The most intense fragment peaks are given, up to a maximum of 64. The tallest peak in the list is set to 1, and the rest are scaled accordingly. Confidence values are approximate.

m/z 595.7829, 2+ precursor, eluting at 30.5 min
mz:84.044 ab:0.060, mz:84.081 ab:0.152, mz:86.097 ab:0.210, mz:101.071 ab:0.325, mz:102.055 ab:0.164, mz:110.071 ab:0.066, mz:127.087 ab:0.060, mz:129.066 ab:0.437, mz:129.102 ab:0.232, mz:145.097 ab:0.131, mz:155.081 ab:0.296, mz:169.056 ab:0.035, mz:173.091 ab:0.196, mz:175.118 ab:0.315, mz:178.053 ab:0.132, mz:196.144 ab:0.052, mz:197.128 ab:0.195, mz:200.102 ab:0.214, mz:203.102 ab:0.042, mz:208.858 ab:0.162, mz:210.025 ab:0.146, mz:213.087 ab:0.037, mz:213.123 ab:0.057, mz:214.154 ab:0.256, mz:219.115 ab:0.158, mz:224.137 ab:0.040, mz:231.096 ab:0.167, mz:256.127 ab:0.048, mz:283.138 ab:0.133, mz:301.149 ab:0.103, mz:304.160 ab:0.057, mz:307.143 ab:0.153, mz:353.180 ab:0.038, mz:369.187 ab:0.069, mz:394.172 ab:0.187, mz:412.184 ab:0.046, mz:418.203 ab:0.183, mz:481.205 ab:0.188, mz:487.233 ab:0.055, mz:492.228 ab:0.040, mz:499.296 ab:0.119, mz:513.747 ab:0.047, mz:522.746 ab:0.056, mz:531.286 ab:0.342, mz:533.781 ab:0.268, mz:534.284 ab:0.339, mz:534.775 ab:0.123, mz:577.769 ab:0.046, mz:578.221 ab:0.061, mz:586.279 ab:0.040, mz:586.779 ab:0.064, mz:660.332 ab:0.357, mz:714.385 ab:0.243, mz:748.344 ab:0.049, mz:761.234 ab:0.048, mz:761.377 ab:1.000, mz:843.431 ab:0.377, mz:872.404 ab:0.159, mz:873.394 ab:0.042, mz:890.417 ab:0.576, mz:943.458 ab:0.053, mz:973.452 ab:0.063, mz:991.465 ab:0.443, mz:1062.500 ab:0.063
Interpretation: GAATETELNER (prob. 0.90)
Mods: none; Molecular formula: C47H79N15O21; Mass error: -5.2 ppm; Share of listed intensity explained: 60%; Backbone bonds with an ion: 9 of 10; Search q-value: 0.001; From protein: Chaperonin GroEL (groEL, A0A9R0U687); Position in protein: 380-390; Species: Amycolatopsis mediterranei; Observed mass: 1189.551 Da; Residues whose order the peaks leave open: G1-A2
Peak assignments: 84.04 (Imm-E-H2O), 86.10 (Imm-L/I), 101.07 (a2), 102.06 (Imm-E), 129.07 (b2), 145.10 (int(AT-CO)), 155.08 (int(AT-H2O)), 173.09 (int(AT)), 175.12 (y1), 200.10 (b3), 203.10 (int(TE-CO)), 213.09 (int(TE-H2O)), 231.10 (int(TE)), 283.14 (b4-H2O), 301.15 (b4), 304.16 (y2), 412.18 (b5-H2O), 418.20 (y3), 487.23 (y8-H2O²⁺), 522.75 (y9-H2O²⁺), 531.29 (y4), 586.78 (prec-H2O²⁺), 660.33 (y5), 761.38 (y6), 872.40 (y7-H2O), 873.39 (y7-NH3), 890.42 (y7), 973.45 (y8-H2O), 991.47 (y8), 1062.50 (y9)

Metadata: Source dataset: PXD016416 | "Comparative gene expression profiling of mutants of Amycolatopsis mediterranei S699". Species of origin: Amycolatopsis mediterranei S699. Digestion of the proteins employed trypsin. Note that the instrument was Q Exactive.